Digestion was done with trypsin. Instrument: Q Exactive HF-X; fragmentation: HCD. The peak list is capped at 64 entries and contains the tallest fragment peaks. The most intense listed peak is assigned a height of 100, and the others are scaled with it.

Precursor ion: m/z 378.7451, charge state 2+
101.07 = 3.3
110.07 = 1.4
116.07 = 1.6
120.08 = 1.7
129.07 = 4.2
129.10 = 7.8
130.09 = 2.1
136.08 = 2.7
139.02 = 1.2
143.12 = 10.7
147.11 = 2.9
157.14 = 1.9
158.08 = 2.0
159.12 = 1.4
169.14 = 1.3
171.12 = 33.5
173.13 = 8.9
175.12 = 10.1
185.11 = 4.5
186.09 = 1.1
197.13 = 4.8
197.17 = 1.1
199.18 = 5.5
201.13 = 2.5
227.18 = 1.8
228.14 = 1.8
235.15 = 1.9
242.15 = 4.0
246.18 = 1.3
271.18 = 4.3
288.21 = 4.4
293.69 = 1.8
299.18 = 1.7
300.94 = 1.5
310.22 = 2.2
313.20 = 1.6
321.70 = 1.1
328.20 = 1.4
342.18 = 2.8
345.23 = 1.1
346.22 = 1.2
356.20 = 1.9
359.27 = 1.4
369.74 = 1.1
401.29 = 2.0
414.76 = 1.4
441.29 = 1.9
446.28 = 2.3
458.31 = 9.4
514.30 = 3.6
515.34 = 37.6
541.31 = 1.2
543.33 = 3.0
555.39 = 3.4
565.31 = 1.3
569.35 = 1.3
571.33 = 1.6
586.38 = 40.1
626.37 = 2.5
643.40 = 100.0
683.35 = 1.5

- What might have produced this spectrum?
  LGAGGLIR
Conf.: very high

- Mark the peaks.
  * 175.12 = y1
* 288.21 = y2
* 401.29 = y3
* 458.31 = y4
* 515.34 = y5
* 586.38 = y6
* 293.69 = y6²⁺
* 643.40 = y7
* 171.12 = b2
* 242.15 = b3
* 299.18 = b4
* 356.20 = b5
* 271.18 = y2-NH3
* 441.29 = y4-NH3
* 569.35 = y6-NH3
* 626.37 = y7-NH3
* 143.12 = a2
* 328.20 = a5
* 369.74 = precursor-H2O²⁺
* 101.07 = int GA-CO
* 129.07 = int GA
* 186.09 = int GAG
* 199.18 = int LI-CO
* 227.18 = int LI
* 228.14 = int GGL

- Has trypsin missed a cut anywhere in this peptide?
  Zero missed sites.

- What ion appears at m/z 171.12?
  At m/z 171.12 the ion is b2, which denotes the first 2 residues (LG), charge 1+.

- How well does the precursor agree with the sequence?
  Referenced to the computed m/z of 378.7400, the error is +13.6 ppm.